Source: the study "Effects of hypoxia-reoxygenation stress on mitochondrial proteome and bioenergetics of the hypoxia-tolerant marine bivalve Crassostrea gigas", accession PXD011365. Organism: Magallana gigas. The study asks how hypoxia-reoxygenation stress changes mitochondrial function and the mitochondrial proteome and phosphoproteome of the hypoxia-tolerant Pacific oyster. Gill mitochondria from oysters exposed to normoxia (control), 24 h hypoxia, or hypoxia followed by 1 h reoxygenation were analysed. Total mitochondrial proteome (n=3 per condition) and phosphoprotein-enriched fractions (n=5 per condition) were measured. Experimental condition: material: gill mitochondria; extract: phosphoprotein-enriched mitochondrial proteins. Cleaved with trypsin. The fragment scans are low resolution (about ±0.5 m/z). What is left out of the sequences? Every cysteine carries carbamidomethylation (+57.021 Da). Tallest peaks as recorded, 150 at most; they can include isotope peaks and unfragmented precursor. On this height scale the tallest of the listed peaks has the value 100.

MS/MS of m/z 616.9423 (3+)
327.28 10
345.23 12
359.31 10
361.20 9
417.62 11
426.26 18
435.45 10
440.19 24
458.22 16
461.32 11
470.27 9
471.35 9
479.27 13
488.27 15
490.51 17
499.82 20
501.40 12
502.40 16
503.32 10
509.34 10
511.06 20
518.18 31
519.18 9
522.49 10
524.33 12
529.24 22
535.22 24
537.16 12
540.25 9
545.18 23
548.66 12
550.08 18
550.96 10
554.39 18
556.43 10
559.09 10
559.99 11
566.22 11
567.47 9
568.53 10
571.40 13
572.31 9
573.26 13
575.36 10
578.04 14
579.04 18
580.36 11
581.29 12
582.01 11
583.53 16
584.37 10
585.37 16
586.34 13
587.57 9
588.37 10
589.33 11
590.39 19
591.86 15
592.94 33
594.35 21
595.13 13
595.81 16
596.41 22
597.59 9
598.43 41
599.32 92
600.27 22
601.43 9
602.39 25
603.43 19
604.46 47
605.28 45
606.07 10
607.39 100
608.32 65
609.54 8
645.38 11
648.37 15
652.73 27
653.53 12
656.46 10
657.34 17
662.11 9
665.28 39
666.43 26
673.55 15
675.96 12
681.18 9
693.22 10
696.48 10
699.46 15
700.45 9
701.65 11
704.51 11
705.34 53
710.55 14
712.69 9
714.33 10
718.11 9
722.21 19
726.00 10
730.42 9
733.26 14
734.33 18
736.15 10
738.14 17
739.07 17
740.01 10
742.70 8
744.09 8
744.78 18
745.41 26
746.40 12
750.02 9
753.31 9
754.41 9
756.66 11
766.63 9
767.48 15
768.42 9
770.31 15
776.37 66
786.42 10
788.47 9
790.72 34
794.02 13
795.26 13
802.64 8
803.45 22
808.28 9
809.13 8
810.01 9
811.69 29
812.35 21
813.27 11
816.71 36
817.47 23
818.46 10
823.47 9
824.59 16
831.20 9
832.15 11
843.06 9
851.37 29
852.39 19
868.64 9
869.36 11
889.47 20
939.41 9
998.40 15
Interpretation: SEGSPSPQVEWFDNNR (0.99)
Modifications: none
Calculated monoisotopic mass: 1847.8075 Da
Mass error: -1.3 ppm
Intensity explained: 14%
Residues whose order the peaks leave open: S1-E2, G3-S4, D13-R16
Identified fragments: 361.20: b4; 458.22: b5; 518.18: y4; 519.18: y4+i; 545.18: b6; 592.94: b11(2+); 604.46: y9(2+); 665.28: y5; 696.48: y11(2+); 770.31: b8; 816.71: y14(2+); 851.37: y6; 852.39: y6+i; 869.36: b9; 998.40: b10